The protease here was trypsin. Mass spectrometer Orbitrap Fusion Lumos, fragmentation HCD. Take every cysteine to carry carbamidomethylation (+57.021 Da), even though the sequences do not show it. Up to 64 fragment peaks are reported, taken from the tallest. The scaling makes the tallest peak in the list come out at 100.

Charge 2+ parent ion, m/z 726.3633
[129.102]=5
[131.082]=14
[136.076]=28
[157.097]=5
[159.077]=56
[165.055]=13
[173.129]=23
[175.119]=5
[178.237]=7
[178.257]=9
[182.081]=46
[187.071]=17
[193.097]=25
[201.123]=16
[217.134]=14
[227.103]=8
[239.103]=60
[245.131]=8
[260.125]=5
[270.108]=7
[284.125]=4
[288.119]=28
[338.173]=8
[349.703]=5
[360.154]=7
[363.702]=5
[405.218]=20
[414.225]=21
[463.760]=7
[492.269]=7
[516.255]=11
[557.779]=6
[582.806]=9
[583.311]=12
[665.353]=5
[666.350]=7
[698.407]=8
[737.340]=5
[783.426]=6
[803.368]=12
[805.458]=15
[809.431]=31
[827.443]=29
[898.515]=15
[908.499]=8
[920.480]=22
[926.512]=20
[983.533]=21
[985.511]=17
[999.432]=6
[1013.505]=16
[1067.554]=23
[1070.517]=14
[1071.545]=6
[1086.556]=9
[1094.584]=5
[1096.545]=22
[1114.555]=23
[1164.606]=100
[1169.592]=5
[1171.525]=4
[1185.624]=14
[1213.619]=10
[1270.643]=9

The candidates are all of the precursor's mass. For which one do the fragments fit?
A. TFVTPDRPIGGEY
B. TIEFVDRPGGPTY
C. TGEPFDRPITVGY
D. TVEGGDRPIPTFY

The answer is C.

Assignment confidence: 0.99
What each peak is: 129.102 (internal VG-CO); 131.082 (a2); 136.076 (imm Y); 157.097 (internal VG); 159.077 (b2); 173.129 (internal TV-CO); 182.081 (y1); 187.071 (internal GE); 201.123 (internal TV); 217.134 (internal PF-CO); 227.103 (internal EP); 239.103 (y2); 245.131 (internal PF); 260.125 (a3); 270.108 (b3-H2O); 284.125 (internal GEP); 288.119 (b3); 338.173 (y3); 360.154 (internal PFD); 516.255 (internal PFDR); 557.779 (b10++); 582.806 (y10++); 583.311 (y10++ 13C); 803.368 (b7); 805.458 (y7); 920.480 (y8); 985.511 (a9); 1013.505 (b9); 1067.554 (y9); 1086.556 (a10); 1096.545 (b10-H2O); 1114.555 (b10); 1164.606 (y10); 1185.624 (a11); 1213.619 (b11); 1270.643 (b12)